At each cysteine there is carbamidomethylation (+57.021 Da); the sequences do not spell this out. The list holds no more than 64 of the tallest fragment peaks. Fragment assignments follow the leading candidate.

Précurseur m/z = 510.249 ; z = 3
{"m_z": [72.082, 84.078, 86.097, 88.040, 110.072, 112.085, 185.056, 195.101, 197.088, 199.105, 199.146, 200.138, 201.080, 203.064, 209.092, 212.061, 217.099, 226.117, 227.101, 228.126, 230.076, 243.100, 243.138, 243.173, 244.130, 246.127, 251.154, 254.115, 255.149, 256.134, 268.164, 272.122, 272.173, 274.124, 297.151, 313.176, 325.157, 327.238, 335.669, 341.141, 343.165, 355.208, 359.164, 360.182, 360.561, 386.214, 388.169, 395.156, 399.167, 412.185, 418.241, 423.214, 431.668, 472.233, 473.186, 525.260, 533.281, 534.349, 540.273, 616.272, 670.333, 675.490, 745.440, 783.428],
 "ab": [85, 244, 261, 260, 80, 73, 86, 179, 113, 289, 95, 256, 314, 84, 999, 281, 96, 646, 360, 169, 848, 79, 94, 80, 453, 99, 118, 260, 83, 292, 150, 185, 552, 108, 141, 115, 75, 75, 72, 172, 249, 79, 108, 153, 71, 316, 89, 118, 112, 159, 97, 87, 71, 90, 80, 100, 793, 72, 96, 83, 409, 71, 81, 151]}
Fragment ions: 272.173 is y2 +PR, 386.214 is y3 +N, 533.281 is y4 +F, 670.333 is y5 +H, 335.669 is y5^2+, 783.428 is y6 +L, 472.233 is y7^2+ +C, 244.130 is b2 +DK, 255.149 is y2-NH3, 226.117 is b2-H2O, 227.101 is b2-NH3, 341.141 is b3-H2O, 88.040 is a1, 86.097 is Imm-L/I, 110.072 is Imm-H
Peptide: DKDNLCLHFNPR
ID confidence: almost certain, 99%
Modifications: only the fixed ones
Chemical formula: C65H101N21O20S
Calculated mass: 1527.7252 Da
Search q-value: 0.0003
Species: Felis catus
Order not fixed by the main ion series: D1-K2, D3-L5, P11-R12

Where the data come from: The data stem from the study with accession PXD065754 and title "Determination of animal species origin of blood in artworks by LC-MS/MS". Sample conditions: extract: tryptic peptide digest. Peptides were produced with trypsin as the protease. The instrument used was timsTOF HT.